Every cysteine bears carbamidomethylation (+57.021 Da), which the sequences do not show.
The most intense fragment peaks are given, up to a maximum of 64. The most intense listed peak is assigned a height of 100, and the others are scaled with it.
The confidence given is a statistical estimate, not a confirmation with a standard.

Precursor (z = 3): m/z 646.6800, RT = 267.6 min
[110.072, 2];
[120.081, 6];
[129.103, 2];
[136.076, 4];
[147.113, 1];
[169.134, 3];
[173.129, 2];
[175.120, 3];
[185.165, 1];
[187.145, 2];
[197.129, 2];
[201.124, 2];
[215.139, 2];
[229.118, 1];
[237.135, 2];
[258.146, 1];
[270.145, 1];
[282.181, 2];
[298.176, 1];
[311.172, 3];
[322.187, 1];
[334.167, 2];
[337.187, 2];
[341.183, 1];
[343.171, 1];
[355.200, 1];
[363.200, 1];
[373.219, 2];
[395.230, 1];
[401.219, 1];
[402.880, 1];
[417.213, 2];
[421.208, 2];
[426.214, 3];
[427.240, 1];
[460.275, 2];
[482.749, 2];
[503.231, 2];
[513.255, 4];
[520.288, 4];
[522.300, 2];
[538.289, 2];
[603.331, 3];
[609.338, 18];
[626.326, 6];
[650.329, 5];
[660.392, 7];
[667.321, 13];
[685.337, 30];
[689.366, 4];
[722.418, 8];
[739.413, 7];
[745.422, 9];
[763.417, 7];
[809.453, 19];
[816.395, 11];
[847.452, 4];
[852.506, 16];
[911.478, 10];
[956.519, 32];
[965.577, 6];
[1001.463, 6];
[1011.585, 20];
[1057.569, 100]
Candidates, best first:
  VHTLSM(ox)PVTFSLSSLFR - high, 99%
Molecular formula: C88H140N22O25S; Precursor mass error: +5.2 ppm; Intensity explained: 63%; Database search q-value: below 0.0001; Source protein: Sec23/Sec24 helical domain-containing protein (BN1205_067577, V4YX08); Protein positions: 1249-1265; Measured neutral mass: 1937.018 Da; Order taken from the database: V1-H2, T3-M6, P7-V8, S14-L15
Fragment matches: immonium H (110.072), immonium F (120.081), internal PV-CO (169.134), internal LS-CO (173.129), y1 (175.120), internal TL-CO (187.145), internal PV (197.129), internal LS (201.124), internal TL (215.139), b2 (237.135), internal PVT (298.176), y2 (322.187), b6-H2O^2 (334.167), b6^2 (343.171), b9-H2O^2 (482.749), b5-H2O (520.288), y4 (522.300), y5 (609.338), b6-H2O (667.321), b6 (685.337), y6 (722.418), y7 (809.453), y16-NH3^2 (911.478), y8 (956.519), y9 (1057.569)

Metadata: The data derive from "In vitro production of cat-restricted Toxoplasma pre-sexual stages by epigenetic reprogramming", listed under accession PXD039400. Species listed for the study: Homo sapiens and Toxoplasma gondii RH. Experimental condition: strain: RH AP2XII-1 mAID / AP2XI-2 mAID; material: infected human foreskin fibroblast cells; genotype: AP2XII-1 and AP2XI-2 conditional double knockdown (auxin-inducible degron); treatment: indole-3-acetic acid (AP2 depletion); time: 48 h; medium: DMEM with 10% fetal bovine serum. The digestion used trypsin. The mass spectrometer was Q Exactive HF.